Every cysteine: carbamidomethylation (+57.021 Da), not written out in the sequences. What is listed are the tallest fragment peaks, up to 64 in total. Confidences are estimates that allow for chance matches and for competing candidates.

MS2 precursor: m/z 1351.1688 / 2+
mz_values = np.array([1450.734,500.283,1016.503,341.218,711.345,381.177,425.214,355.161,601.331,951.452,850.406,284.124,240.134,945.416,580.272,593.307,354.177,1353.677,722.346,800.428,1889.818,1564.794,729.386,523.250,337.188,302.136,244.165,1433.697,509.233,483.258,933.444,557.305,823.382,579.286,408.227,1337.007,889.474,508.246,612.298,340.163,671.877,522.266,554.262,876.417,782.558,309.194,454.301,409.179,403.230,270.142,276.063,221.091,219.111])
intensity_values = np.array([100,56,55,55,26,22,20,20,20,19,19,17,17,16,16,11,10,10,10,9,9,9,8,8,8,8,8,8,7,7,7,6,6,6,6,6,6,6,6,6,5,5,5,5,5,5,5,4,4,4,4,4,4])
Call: ETAAPAPAANATANPPADQAAAQTPAANK
Confidence: probable
Runners-up: -
Error: +4.7 ppm | Share of listed intensity explained: 54% | Taxon: Leishmania mexicana | Neutral mass: 2700.323 Da
Labelled peaks: 240.134 -> internal-AAP; 284.124 -> b3-H2O; 302.136 -> b3; 337.188 -> internal-APAP; 354.177 -> internal-PAAN; 355.161 -> b4-H2O; 381.177 -> internal-PPAD; 403.230 -> y4; 408.227 -> internal-PAPAA; 425.214 -> internal-PAANA; 483.258 -> y5-NH3; 500.283 -> y5; 509.233 -> internal-PPADQ; 522.266 -> internal-PAPAAN; 523.250 -> b6-H2O; 554.262 -> internal-PADQAA; 580.272 -> internal-PPADQA; 601.331 -> y6; 729.386 -> y7; 800.428 -> y8; 876.417 -> b10-H2O; 1353.677 -> y14; 1433.697 -> y15-NH3; 1450.734 -> y15

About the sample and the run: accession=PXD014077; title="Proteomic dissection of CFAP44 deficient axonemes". Species of origin: Leishmania mexicana MHOM/GT/2001/U1103. Promastigotes extracted with 1% octylglucoside, then 1M NaCl; flagellar skeletons purified by sucrose gradient centrifugation; FASP tryptic digestion; LC-MS/MS on Q Exactive; label-free quantitation (SINQ). The sample: strain: MHOM/GT/2001/U1103 Cas9 T7; material: flagellar skeletons (axonemes) of promastigotes; genotype: parental (Cas9 T7); extract: detergent- and salt-insoluble flagellar skeleton fraction. For digestion, trypsin was used. Instrument = Q Exactive; fragmentation = HCD.